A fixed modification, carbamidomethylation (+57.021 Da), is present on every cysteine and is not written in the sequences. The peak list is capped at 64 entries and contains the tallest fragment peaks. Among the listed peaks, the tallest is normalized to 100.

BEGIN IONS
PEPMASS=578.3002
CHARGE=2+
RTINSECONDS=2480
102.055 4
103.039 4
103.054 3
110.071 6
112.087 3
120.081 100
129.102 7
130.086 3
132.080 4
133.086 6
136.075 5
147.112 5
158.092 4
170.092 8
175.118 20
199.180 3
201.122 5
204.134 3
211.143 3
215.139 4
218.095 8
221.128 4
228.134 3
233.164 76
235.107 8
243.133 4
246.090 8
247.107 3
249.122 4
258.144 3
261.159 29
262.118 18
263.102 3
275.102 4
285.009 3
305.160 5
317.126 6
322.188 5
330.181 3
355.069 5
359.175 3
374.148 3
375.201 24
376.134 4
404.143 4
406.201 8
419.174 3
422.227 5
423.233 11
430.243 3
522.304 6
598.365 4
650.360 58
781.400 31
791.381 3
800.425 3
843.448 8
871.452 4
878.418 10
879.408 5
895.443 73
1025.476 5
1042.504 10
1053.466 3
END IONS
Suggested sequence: LFNMAGVTFR 99%
Formula: C53H82N14O13S
Calculated monoisotopic mass: 1154.5906 Da
Mass error: -4.2 ppm
Neutral mass: 1154.586 Da
Order taken from the database: A5-G6
Assignments: imm(R-17) at 112.087; imm(F) at 120.081; y1-17 at 158.092; y1 at 175.118; internal VT at 201.122; internal NM-28 at 218.095; internal TF-28 at 221.128; internal AGV at 228.134; a2 at 233.164; internal NM at 246.090; internal TF at 249.122; internal GVT at 258.144; b2 at 261.159; internal FN at 262.118; y2-17 at 305.160; internal NMA at 317.126; y2 at 322.188; internal MAGV at 359.175; internal NMAG at 374.148; b3 at 375.201; y3 at 423.233; y4 at 522.304; y6 at 650.360; y7 at 781.400; y8-17 at 878.418; y8 at 895.443; y9-17 at 1025.476; y9 at 1042.504

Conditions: Sample species: Homo sapiens. Conditions of this sample: run type: fraction series; strain: MHCC97H; material: cells; health: hepatocellular carcinoma; method: Q Exactive, data-dependent LC-MS/MS. Fragmentation by HCD.